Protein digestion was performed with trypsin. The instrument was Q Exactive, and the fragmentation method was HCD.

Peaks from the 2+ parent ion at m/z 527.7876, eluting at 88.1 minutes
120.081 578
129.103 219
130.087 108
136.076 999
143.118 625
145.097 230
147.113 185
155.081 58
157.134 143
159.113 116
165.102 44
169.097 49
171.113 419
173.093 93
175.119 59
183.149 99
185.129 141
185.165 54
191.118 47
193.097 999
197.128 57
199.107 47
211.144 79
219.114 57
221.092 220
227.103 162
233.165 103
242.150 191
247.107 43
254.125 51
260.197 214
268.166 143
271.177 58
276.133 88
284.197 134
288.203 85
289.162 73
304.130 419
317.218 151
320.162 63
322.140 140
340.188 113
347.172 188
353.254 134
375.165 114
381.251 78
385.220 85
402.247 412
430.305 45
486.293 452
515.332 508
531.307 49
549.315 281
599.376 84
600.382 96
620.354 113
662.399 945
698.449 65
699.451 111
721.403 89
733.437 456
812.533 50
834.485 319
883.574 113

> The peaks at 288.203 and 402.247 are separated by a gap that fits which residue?
The residue mass of asparagine (N) is 114.043, which matches the gap of 114.044.

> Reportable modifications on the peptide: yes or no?
None.

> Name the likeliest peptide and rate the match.
GYTAFLNRI
Confidence: 0.99

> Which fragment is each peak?
- y2, 288.203
- y3, 402.247
- y4, 515.332
- y5, 662.399
- y6, 733.437
- y7, 834.485
- b2, 221.092
- b3, 322.140
- y2-NH3, 271.177
- y3-NH3, 385.220
- b3-H2O, 304.130
- b4-H2O, 375.165
- a2, 193.097
- int TA-CO, 145.097
- int TA-H2O, 155.081
- int TA, 173.093
- int AF-CO, 191.118
- int AF, 219.114
- int TAF, 320.162
- int FLNR, 531.307
- immonium F, 120.081
- immonium Y, 136.076

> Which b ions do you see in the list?
b2 and b3.

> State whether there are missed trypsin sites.
1 left uncut: after R8.

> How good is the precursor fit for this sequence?
The m/z calculates to 527.7876, so the error is -0.1 ppm.